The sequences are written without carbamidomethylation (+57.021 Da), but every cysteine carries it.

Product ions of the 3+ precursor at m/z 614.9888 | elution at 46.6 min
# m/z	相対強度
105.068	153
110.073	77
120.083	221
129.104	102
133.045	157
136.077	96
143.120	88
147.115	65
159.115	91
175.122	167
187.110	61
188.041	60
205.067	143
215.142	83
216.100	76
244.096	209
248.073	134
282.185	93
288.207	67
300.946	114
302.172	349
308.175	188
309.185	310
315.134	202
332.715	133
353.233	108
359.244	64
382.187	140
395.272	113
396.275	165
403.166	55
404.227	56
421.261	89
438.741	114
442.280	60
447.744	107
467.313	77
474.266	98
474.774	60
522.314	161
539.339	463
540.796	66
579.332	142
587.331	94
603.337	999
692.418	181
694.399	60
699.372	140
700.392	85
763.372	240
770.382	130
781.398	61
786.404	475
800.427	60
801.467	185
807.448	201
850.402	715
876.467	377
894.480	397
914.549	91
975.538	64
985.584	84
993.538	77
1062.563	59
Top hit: GIHLTGIDSVSCPM(+15.99)ALR
Estimated probability: 99%
Theoretical neutral mass: 1841.9128 Da
Mass error: +17.2 ppm
Bonds covered: 13 of 16
Residues the ladder does not order: G1-H3, P13-M14
Fragment ions:
m/z 603.337: y5
m/z 850.402: y7
m/z 786.404: y7-CH4SO
m/z 539.339: y5-CH4SO
m/z 894.480: b9
m/z 876.467: b9-H2O
m/z 302.172: y5 2+
m/z 763.372: y6
m/z 807.448: b8
m/z 308.175: b3
m/z 692.418: b7
m/z 175.122: y1
m/z 522.314: b5
m/z 133.045: imm. C(cam)
m/z 579.332: b6
m/z 382.187: y6 2+
m/z 699.372: y6-CH4SO
m/z 248.073: internal SC
m/z 438.741: b9-H2O 2+
m/z 447.744: b9 2+
m/z 159.115: internal SV-CO
m/z 421.261: b4
m/z 143.120: a2
m/z 215.142: internal LT
m/z 110.073: imm. H
m/z 288.207: y2
m/z 540.796: b11 2+
m/z 359.244: y3
m/z 975.538: b10-H2O
m/z 187.110: internal SV
m/z 442.280: y4-CH4SO
m/z 1062.563: b11-H2O
m/z 404.227: b8 2+
Likely co-fragmented peptide: NEALTILNNAR [z=2] - b2 244.096, b3 315.134, y5 587.331, y7 801.467, y8 914.549

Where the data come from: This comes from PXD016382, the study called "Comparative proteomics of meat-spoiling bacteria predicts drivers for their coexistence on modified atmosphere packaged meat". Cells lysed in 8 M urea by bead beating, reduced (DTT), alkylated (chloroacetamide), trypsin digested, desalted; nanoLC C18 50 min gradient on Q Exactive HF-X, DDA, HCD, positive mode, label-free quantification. Recorded for this sample: material: bacterial cells; medium: meat simulation medium; time: exponential growth phase. Protein cleavage by trypsin. Run on Q Exactive HF-X, fragmented with HCD.